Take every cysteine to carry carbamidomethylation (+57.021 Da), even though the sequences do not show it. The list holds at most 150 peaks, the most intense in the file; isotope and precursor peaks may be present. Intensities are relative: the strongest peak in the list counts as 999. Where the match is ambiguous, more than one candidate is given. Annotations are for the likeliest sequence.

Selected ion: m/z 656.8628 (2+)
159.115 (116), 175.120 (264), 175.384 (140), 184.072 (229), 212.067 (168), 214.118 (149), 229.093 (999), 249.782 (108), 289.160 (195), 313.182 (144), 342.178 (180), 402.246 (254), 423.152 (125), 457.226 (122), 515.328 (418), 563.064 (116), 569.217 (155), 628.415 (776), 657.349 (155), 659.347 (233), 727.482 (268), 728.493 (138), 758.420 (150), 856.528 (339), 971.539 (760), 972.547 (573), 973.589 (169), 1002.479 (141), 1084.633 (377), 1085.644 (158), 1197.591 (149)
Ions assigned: y1 +R = 175.120 | y2 +N = 289.160 | y3 +I = 402.246 | y4 +I = 515.328 | y5 +I = 628.415 | y6 +V = 727.482 | y7 +E = 856.528 | y8 +D = 971.539 | y9 +L = 1084.633 | b2 +NN = 229.093 | b3 +L = 342.178 | b2-NH3 = 212.067 | b5-NH3 = 569.217 | int(LDEV) = 457.226 | y8 M+1 = 972.547 | y9 M+1 = 1085.644
Peptide: NNLDEVIIINR - high, 99%
Elemental formula: C56H97N17O19; Calculated mass: 1311.7147 Da; Order taken from the database: none

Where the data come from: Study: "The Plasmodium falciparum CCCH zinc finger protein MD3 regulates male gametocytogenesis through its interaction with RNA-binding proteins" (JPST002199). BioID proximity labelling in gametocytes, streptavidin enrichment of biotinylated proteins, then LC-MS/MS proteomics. Sample conditions: organism: Plasmodium falciparum. The enzyme used for digestion was trypsin. The fragments were produced by HCD.